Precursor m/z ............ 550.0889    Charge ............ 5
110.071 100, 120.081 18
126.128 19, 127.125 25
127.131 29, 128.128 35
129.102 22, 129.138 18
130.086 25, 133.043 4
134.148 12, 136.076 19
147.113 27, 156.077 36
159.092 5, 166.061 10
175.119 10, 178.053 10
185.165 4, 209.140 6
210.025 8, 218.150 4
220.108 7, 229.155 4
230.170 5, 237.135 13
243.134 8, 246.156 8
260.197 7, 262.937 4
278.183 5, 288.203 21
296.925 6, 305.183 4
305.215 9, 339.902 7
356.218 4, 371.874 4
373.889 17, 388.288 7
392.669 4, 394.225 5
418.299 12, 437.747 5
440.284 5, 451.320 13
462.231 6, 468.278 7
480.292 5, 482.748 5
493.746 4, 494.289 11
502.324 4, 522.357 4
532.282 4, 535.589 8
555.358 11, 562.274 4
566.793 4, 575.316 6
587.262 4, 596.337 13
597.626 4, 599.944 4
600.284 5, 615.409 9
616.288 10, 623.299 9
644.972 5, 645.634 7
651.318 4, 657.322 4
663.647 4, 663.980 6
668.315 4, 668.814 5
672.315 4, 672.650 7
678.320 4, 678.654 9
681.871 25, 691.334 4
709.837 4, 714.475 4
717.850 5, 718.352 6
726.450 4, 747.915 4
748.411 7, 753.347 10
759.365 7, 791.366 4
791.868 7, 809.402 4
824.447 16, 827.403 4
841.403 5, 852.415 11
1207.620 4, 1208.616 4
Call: VHAIRC(cam)DVRDPDM(ox)VHNTVLELIK, probable
PTMs: carbamidomethylation on C6 and oxidation on M13
Formula: C117H196N36O36S2
Theoretical neutral mass: 2745.4054 Da
Intensity explained: 28%
Protein: 2,4-dienoyl-CoA reductase [(3E)-enoyl-CoA-producing], mitochondrial (Decr1, Q9CQ62)
Location: 111-133
Neutral mass: 2745.408 Da
Stretches of unproven order: V1-H2, A3-D7, V8-D12, H15-T17, E20-L21
Identified fragments:
110.071	H immonium
129.102	y1-H2O
130.086	y1-NH3
133.043	C(cam) immonium
147.113	y1
209.140	a2
237.135	b2
260.197	y2
356.218	y9^3
502.324	y4
615.409	y5
678.320	b17^3
678.654	b17^3+i
714.475	y6
717.850	b12^2
718.352	b12^2+i
791.366	b13^2
791.868	b13^2+i
852.415	b7

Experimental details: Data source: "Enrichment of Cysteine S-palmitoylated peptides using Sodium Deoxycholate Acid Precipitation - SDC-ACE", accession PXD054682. Species listed for the study: Acyrthosiphon pisum and Mus musculus. Sample conditions: material: tissue membrane protein fraction (pooled TMT mix of six tissues); tmt channels: kidney, heart, brain, liver, brown adipose tissue, white adipose tissue (2 replicates each), tissue mixture; extract: SDC-ACE enriched de-palmitoylated peptides; method: TMTpro labelling, high pH RP fractionation, Orbitrap Exploris 480, HCD; fraction: high pH fraction 03. Cleavage enzyme: trypsin. Dissociation method: HCD.